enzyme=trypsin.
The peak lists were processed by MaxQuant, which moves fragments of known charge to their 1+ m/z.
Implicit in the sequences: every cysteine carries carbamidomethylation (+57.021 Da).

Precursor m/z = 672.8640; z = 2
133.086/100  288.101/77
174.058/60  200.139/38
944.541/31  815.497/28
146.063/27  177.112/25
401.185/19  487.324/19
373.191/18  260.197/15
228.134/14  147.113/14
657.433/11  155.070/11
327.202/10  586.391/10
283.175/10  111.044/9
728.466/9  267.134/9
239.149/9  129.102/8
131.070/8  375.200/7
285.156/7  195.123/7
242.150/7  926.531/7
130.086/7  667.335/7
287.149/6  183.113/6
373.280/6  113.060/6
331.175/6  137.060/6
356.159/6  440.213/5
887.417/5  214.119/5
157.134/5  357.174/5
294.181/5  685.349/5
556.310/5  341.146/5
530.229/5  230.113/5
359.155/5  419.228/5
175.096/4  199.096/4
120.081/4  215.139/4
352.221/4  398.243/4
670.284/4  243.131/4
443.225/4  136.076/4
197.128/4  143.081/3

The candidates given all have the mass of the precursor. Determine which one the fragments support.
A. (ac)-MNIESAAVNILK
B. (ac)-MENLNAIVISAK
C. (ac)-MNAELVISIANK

Candidate A. Series b and y, matched ions: 13 for A, 4 for B and 3 for C.

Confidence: 99%
What each peak is:
* 147.113 = y1
* 260.197 = y2
* 373.280 = y3
* 487.324 = y4
* 586.391 = y5
* 657.433 = y6
* 728.466 = y7
* 815.497 = y8
* 944.541 = y9
* 174.058 = b1
* 288.101 = b2
* 401.185 = b3
* 530.229 = b4
* 129.102 = y1-H2O
* 130.086 = y1-NH3
* 926.531 = y9-H2O
* 670.284 = b6-H2O
* 146.063 = a1
* 373.191 = a3
* 143.081 = int. AA
* 200.139 = int. NI-CO
* 214.119 = int. VN
* 228.134 = int. NI
* 230.113 = int. SAA
* 242.150 = int. AAV
* 285.156 = int. AVN
* 327.202 = int. VNI
* 357.174 = int. NIE
* 359.155 = int. ESAA
* 398.243 = int. AVNI